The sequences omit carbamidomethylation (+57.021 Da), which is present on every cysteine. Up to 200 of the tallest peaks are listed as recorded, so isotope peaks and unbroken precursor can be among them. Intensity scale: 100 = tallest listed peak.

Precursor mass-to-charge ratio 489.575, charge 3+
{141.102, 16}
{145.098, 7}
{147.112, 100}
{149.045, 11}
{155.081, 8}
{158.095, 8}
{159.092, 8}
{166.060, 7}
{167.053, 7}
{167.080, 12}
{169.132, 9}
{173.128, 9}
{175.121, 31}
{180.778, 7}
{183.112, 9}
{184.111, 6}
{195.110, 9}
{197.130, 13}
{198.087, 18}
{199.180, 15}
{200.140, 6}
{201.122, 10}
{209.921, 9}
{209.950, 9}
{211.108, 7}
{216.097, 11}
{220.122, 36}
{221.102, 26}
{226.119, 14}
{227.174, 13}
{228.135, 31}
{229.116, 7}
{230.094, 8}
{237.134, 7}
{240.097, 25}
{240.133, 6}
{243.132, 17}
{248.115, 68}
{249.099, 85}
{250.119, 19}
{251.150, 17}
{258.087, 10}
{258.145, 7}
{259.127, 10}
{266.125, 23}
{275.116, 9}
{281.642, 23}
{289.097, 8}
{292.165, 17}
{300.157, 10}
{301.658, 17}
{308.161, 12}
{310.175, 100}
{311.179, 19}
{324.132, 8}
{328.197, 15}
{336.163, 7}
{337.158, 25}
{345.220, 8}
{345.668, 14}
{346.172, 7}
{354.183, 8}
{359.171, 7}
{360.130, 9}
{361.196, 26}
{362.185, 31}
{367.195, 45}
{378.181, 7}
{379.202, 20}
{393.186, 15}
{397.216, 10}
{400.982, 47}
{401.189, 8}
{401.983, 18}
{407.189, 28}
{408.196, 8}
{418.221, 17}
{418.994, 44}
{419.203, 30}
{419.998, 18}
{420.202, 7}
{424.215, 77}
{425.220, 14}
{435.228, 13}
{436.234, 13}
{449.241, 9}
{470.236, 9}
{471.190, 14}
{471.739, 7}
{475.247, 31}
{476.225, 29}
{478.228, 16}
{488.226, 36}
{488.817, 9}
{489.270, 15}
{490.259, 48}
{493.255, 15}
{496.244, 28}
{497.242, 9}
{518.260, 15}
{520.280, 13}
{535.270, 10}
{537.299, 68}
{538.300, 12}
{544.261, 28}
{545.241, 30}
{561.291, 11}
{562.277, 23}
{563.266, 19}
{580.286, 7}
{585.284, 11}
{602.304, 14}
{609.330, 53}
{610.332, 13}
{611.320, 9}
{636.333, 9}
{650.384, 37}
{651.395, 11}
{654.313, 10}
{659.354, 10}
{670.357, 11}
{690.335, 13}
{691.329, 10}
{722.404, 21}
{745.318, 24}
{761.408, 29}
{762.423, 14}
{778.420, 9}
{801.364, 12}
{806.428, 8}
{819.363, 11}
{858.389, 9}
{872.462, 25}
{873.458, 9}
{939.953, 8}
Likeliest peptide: KAQCPCILEGYK
Confidence: confident, 99%
Intensity explained: 20%
Backbone bonds with an ion: 9 of 11
From protein: Mucin-6 (MUC6, Q6W4X9)
Protein positions: 718-729
Taxon: Homo sapiens
Observed mass: 1465.703 Da
Annotated peaks: [(147.112, "y1"), (310.175, "y2"), (367.195, "y3"), (496.244, "y4"), (609.330, "y5"), (722.404, "y6"), (200.140, "b2"), (328.197, "b3"), (585.284, "b5"), (745.318, "b6"), (858.389, "b7"), (292.165, "y2-18"), (478.228, "y4-18"), (183.112, "b2-17"), (300.157, "int. LEG"), (360.130, "int. AQC"), (311.179, "y2 isotope"), (610.332, "y5 isotope")]

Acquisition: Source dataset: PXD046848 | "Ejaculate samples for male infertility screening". Species: Homo sapiens. The study compares the proteome of whole ejaculate with the proteomes of seminal plasma and spermatozoa separated from the same ejaculate. The aim is to judge whether ejaculate can serve as a simple specimen for protein markers of male fertility. Semen came from three healthy normozoospermic fertile donors; each fraction was measured by label-free shotgun proteomics with technical replicate injections. Sample details: material: seminal plasma; clinical group: healthy normozoospermic fertile. Protein digestion was performed with trypsin. For these measurements the instrument was Q Exactive HF.